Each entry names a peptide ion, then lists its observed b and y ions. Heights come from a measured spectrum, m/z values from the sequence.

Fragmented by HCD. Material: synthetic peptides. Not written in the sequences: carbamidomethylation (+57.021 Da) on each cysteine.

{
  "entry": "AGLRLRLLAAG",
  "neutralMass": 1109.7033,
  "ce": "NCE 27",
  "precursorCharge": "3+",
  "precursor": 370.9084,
  "mz": [147.076, 334.222, 390.764, 447.306, 482.824, 491.830, 518.343, 520.340, 893.604, 964.641],
  "relInt": [9, 4, 4, 27, 100, 1, 40, 5, 1, 1],
  "label": ["y(2)", "b(6)++", "b(7)++", "b(8)++", "b(9)++", "y(9)++", "b(10)++", "y(10)++", "b(8)", "b(9)"]
}

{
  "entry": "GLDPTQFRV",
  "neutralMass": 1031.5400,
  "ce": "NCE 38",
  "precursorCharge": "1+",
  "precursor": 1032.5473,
  "mz": [171.113, 274.187, 286.140, 421.256, 747.415],
  "relInt": [4, 2, 4, 3, 100],
  "label": ["b(2)", "y(2)", "b(3)", "y(3)", "y(6)"]
}

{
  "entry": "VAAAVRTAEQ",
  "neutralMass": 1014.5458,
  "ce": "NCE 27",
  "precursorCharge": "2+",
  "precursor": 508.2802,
  "mz": [147.076, 171.113, 242.150, 276.119, 313.187, 335.206, 347.156, 370.724, 387.709, 412.255, 423.227, 435.246, 448.204, 458.746, 568.357, 604.305, 669.404, 703.373, 740.441, 774.410, 845.448, 869.484, 916.485],
  "relInt": [8, 84, 28, 3, 16, 1, 1, 1, 1, 3, 2, 8, 1, 1, 4, 16, 3, 26, 10, 32, 100, 31, 31],
  "label": ["y(1)", "b(2)", "b(3)", "y(2)", "b(4)", "b(7)++", "y(3)", "b(8)++", "y(7)++", "b(5)", "y(8)++", "b(9)++", "y(4)", "y(9)++", "b(6)", "y(5)", "b(7)", "y(6)", "b(8)", "y(7)", "y(8)", "b(9)", "y(9)"]
}

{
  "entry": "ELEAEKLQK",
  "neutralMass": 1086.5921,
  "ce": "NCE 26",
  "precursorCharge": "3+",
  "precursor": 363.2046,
  "mz": [147.113, 194.631, 243.134, 258.679, 275.171, 323.200, 358.719, 372.177, 388.255, 423.240, 443.214, 479.782, 516.350, 645.393, 716.430, 813.435, 845.473],
  "relInt": [26, 1, 5, 11, 10, 10, 100, 1, 25, 31, 1, 6, 27, 13, 7, 1, 1],
  "label": ["y(1)", "y(3)++", "b(2)", "y(4)++", "y(2)", "y(5)++", "y(6)++", "b(3)", "y(3)", "y(7)++", "b(4)", "y(8)++", "y(4)", "y(5)", "y(6)", "b(7)", "y(7)"]
}

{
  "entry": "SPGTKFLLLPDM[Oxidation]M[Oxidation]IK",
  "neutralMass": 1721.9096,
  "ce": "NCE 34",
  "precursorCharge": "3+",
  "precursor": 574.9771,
  "mz": [147.113, 185.092, 242.114, 260.197, 343.161, 366.208, 383.677, 407.232, 422.750, 440.219, 471.256, 479.292, 553.303, 554.268, 585.332, 618.325, 669.295, 731.409, 766.347, 844.493, 879.431, 957.577, 992.516],
  "relInt": [5, 10, 2, 2, 6, 7, 72, 4, 3, 5, 7, 1, 1, 13, 1, 10, 17, 41, 100, 73, 6, 8, 2],
  "label": ["y(1)", "b(2)", "b(3)", "y(2)", "b(4)", "b(7)++", "y(6)++", "y(3)", "b(8)++", "y(7)++", "b(5)", "b(9)++", "y(9)++", "y(4)", "b(11)++", "b(6)", "y(5)", "b(7)", "y(6)", "b(8)", "y(7)", "b(9)", "y(8)"]
}

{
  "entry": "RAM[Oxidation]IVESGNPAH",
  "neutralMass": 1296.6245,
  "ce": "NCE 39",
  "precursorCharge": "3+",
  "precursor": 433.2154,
  "mz": [156.077, 162.587, 188.094, 219.608, 227.114, 228.146, 324.167, 356.156, 375.181, 438.210, 488.265, 495.231, 536.266, 582.263, 587.333, 711.306, 716.376, 860.429],
  "relInt": [100, 1, 48, 1, 19, 19, 56, 3, 91, 3, 58, 5, 1, 7, 8, 3, 3, 1],
  "label": ["y(1)", "y(3)++", "b(3)++", "y(4)++", "y(2)", "b(2)", "y(3)", "y(7)++", "b(3)", "y(4)", "b(4)", "y(5)", "b(10)++", "y(6)", "b(5)", "y(7)", "b(6)", "b(8)"]
}

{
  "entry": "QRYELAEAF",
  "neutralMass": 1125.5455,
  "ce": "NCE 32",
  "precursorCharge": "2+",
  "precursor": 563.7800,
  "mz": [166.086, 237.123, 285.167, 289.140, 345.682, 381.201, 445.722, 448.230, 577.273, 690.357, 761.394, 890.437, 961.474],
  "relInt": [88, 32, 3, 2, 7, 7, 4, 2, 25, 34, 56, 100, 31],
  "label": ["y(1)", "y(2)", "b(2)", "b(4)++", "b(5)++", "b(6)++", "b(7)++", "b(3)", "b(4)", "b(5)", "b(6)", "b(7)", "b(8)"]
}